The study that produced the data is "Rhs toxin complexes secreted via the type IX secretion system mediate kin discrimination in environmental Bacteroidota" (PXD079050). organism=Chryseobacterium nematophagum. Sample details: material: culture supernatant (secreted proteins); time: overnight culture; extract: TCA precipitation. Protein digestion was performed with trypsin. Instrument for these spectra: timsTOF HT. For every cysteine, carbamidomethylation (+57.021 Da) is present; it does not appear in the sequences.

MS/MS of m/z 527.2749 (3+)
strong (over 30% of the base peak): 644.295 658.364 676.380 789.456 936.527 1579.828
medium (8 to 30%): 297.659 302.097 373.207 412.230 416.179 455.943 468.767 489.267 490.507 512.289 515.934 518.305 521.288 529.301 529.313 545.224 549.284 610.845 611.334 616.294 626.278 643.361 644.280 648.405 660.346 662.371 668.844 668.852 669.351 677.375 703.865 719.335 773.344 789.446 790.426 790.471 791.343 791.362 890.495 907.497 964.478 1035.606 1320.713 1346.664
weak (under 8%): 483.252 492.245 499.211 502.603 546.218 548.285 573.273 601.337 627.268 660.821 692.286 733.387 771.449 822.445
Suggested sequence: DKDGQ(deam)VFLFRPEK
Est. probability: 0.98
Runners-up: none
Molecular formula: C72H110N18O22
Error: -0.8 ppm
Matched intensity: 61%
Bonds covered: 9 of 12
Ions assigned: 373.207: y3 | 529.313: y4 | 676.380: y5 | 789.456: y6 | 936.527: y7 | 468.767: y7(2+) | 1035.606: y8 | 518.305: y8(2+) | 611.334: y10(2+) | 668.852: y11(2+) | 416.179: b4 | 545.224: b5 | 644.295: b6 | 791.362: b7 | 512.289: y4-17 | 658.364: y5-18 | 771.449: y6-18 | 660.346: y11-17(2+) | 626.278: b6-18 | 627.268: b6-17 | 773.344: b7-18 | 616.294: a6 | 1579.828: precursor | 302.097: internal-DGQ(deam) | 669.351: y11(2+) 13C